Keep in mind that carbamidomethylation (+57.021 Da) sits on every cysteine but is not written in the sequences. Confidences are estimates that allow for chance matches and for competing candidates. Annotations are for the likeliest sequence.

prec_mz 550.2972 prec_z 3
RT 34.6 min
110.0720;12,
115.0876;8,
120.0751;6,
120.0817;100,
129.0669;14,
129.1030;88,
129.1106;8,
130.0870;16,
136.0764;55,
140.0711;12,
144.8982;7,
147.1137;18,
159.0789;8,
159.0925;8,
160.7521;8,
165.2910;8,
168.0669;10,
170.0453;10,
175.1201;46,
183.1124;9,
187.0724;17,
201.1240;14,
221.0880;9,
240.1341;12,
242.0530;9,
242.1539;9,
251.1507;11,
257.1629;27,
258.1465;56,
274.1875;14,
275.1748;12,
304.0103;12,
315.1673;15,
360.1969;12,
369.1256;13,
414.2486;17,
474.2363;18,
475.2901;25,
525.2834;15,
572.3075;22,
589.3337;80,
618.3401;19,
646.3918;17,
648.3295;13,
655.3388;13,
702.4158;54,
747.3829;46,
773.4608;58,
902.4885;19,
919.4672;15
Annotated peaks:
y1 +K 147.1137
y2 +Q 275.1748
y4 +SL 475.2901
y5 +N 589.3337
y6 +L 702.4158
y7 +A 773.4608
b3 +KRE 414.2486
b5 +FG 618.3401
b6 +E 747.3829
b8++ +EA 474.2363
y1-H2O 129.1030
y1-NH3 130.0870
y2-H2O 257.1629
y2-NH3 258.1465
y5-NH3 572.3075
int GE-CO 159.0789
int SL-H2O 183.1124
int GE 187.0724
int SL 201.1240
int LNS 315.1673
imm. F 120.0817
Rank 1: KREFGEEALNSLQK (99%)
Mods: none; Chemical formula: C71H117N21O24; Theoretical neutral mass: 1647.8580 Da; Precursor mass error: +7.1 ppm; Share of listed intensity explained: 64%; Source protein: ADP-ribose pyrophosphatase, mitochondrial (NUDT9, Q9BW91); Residues: 228-241; Taxon: Homo sapiens; Neutral mass: 1647.870 Da; Order not fixed by the main ion series: K1-E3, F4-G5, S11-L12

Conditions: organism=Homo sapiens. The experiment used HCD for fragmentation.